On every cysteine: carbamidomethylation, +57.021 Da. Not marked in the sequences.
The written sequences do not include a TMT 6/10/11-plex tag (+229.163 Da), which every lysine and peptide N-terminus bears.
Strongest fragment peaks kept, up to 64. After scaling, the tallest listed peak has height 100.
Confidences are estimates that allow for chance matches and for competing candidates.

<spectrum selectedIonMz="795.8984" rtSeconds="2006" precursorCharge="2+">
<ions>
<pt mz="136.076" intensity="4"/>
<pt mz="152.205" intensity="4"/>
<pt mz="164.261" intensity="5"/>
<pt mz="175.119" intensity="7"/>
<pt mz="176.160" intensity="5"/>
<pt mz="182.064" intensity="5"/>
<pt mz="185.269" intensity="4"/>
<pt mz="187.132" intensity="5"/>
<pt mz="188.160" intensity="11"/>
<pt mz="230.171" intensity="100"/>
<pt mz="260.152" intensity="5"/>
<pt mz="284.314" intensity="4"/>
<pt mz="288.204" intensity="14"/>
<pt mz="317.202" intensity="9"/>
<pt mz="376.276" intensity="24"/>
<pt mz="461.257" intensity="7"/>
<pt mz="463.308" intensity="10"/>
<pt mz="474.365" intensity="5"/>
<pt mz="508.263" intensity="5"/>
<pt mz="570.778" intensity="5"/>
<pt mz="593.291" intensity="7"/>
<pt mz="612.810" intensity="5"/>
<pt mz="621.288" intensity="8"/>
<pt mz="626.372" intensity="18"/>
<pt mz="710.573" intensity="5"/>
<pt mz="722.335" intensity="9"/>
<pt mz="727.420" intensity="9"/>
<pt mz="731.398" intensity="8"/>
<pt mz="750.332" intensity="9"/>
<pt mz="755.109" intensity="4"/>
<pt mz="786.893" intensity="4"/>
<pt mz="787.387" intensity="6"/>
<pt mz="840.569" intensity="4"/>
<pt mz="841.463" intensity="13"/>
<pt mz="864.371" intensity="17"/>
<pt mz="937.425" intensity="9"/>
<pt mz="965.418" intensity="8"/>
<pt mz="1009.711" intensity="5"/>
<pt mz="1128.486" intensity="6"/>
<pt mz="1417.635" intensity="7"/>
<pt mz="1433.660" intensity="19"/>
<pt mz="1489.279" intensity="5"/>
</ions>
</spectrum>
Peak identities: 376.276 is y1 +K; 463.308 is y2 +S; 626.372 is y3 +Y; 727.420 is y4 +T; 841.463 is y5 +N; 317.202 is b1 +S; 461.257 is b3 +GS; 621.288 is b4 +C; 750.332 is b5 +E; 864.371 is b6 +N; 965.418 is b7 +T; 1128.486 is b8 +Y; 593.291 is a4; 722.335 is a5; 937.425 is a7; 786.893 is precursor-H2O 2+; 787.387 is precursor-NH3 2+; 136.076 is Imm-Y; 230.171 is intact tag
Top candidate: SGSCENTYSK - very high, 99%
Chemical formula: C60[13C]8H109N15[15N]2O24S
Precursor error: +3.9 ppm
Explained intensity: 65%
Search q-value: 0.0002
From protein: Laminin subunit gamma-1 (Lamc1, P02468)
Position in protein: 177-186
Precursor neutral mass: 1589.782 Da
Order not shown by the fragments: G2-S3

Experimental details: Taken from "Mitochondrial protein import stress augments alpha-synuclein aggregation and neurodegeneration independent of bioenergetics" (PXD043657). Species: Mus musculus. The sample: material: spinal cord, Triton X-100 insoluble fraction; extract: 0.5% Triton X-100 insoluble fraction. Enzymatic digestion was performed using trypsin. The experiment used Orbitrap Fusion Lumos as its mass spectrometer.